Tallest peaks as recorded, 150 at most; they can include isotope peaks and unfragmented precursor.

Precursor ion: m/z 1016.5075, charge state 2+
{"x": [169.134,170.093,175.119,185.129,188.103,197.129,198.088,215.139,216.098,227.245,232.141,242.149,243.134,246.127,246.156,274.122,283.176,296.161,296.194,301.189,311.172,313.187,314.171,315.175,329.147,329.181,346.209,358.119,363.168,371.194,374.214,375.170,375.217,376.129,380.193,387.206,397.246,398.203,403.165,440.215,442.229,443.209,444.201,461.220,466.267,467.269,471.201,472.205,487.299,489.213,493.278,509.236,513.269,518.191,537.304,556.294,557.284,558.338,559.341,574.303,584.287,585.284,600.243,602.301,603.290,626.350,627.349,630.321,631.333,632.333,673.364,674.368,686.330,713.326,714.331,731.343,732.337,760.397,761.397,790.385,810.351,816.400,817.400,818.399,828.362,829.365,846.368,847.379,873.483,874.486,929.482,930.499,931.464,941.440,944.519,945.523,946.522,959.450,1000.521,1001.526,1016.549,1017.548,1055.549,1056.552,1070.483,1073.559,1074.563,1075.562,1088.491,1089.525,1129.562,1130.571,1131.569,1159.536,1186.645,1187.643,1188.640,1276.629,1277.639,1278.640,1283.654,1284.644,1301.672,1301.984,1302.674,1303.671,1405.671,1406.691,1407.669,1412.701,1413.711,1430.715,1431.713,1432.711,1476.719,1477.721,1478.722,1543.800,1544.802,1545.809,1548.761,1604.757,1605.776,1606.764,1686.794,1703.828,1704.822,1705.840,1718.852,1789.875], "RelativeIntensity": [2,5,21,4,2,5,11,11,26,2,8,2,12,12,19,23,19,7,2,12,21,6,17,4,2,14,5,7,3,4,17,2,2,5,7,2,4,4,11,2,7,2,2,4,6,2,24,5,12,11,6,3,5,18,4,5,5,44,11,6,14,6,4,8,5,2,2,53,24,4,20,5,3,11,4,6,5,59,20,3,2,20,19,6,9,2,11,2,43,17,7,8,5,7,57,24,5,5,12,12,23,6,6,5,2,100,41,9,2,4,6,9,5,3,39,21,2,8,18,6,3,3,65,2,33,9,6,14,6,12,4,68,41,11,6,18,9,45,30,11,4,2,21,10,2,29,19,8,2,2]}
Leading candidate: GGTLC(cam)LEDIEALSDALQAR (secure)
Error: +3.0 ppm
Cleavages seen: 16 of 18
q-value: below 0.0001
Protein's organism: Paracoccus denitrificans
Measured neutral mass: 2031.000 Da
Peak identities: 175.12 (y1), 246.16 (y2), 374.21 (y3), 487.30 (y4), 558.34 (y5), 673.36 (y6), 760.40 (y7), 873.48 (y8), 944.52 (y9), 1073.56 (y10), 1186.65 (y11), 1301.67 (y12), 1430.72 (y13), 1543.80 (y14), 1703.83 (y15), 216.10 (b3), 329.18 (b4), 489.21 (b5), 602.30 (b6), 731.34 (b7), 846.37 (b8), 959.45 (b9), 1088.49 (b10), 1159.54 (b11), 1055.55 (y10-18), 1283.65 (y12-18), 1412.70 (y13-18), 1686.79 (y15-17), 198.09 (b3-18), 311.17 (b4-18), 471.20 (b5-18), 584.29 (b6-18), 713.33 (b7-18), 828.36 (b8-18), 941.44 (b9-18), 1070.48 (b10-18), 188.10 (a3), 301.19 (a4), 461.22 (a5), 574.30 (a6), 185.13 (int AL), 197.13 (int TL-18), 215.14 (int TL), 242.15 (int LQ), 243.13 (int LE), 246.13 (int LC(cam)-28), 274.12 (int LC(cam)), 296.16 (int IEA-18), 313.19 (int ALQ), 314.17 (int IEA), 375.17 (int TLC(cam)), 387.21 (int LC(cam)L), 403.17 (int C(cam)LE), 518.19 (int C(cam)LED), 315.18 (int IEA iso1), 375.22 (y3 iso1), 472.21 (b5-18 iso1), 559.34 (y5 iso1), 674.37 (y6 iso1), 714.33 (b7-18 iso1), 761.40 (y7 iso1), 829.37 (b8-18 iso1), 847.38 (b8 iso1), 874.49 (y8 iso1), 945.52 (y9 iso1), 946.52 (y9 iso2), 1056.55 (y10-18 iso1), 1074.56 (y10 iso1), 1075.56 (y10 iso2), 1187.64 (y11 iso1), 1188.64 (y11 iso2), 1302.67 (y12 iso1), 1303.67 (y12 iso2), 1413.71 (y13-18 iso1), 1431.71 (y13 iso1), 1432.71 (y13 iso2), 1544.80 (y14 iso1), 1545.81 (y14 iso2), 1704.82 (y15 iso1)

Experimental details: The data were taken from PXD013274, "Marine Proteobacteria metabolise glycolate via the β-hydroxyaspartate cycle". The sample originates from Paracoccus denitrificans PD1222. Sample conditions: strain: PD1222; material: cells; time: mid-exponential phase; extract: SDS lysate, tryptic peptides (SP3). Proteins were digested with trypsin. Spectra were acquired on Q Exactive.